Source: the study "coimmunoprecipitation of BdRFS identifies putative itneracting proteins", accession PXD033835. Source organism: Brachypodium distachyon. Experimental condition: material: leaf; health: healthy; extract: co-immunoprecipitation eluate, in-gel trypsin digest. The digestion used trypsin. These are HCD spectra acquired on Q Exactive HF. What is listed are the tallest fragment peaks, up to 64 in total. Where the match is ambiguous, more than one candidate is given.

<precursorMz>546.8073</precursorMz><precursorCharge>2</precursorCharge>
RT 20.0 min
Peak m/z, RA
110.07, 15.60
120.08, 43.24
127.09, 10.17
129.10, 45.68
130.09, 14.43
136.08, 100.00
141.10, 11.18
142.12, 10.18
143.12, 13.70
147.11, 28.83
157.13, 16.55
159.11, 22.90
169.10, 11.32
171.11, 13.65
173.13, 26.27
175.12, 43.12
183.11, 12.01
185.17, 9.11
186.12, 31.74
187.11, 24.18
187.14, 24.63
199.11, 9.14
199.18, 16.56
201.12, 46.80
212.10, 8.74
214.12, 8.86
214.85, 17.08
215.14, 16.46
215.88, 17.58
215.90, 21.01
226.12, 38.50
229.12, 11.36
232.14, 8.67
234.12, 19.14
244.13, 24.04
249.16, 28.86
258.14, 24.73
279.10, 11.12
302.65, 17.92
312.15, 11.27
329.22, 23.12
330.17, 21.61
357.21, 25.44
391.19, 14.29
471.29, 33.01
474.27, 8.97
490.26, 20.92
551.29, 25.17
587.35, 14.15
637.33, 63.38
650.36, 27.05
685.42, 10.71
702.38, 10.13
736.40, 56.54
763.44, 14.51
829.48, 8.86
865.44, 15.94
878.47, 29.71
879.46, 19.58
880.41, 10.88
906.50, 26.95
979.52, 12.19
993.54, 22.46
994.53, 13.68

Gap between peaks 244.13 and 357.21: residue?
Taking the difference yields 113.08, in agreement with leucine or isoleucine (L/I), residue mass 113.08.

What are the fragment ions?
y1 +R = 175.12, y3 +SE = 391.19, y4 +V = 490.26, y5 +F = 637.33, y6 +V = 736.40, y8 +GL = 906.50, y9 +S = 993.54, b2 +VS = 187.11, b3 +G = 244.13, b4 +L = 357.21, b2-H2O = 169.10, b3-H2O = 226.12, a2 = 159.11, a4 = 329.22, int SGL = 258.14, Imm-F = 120.08

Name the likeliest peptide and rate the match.
- VSGLVFVSER (prob. 99%)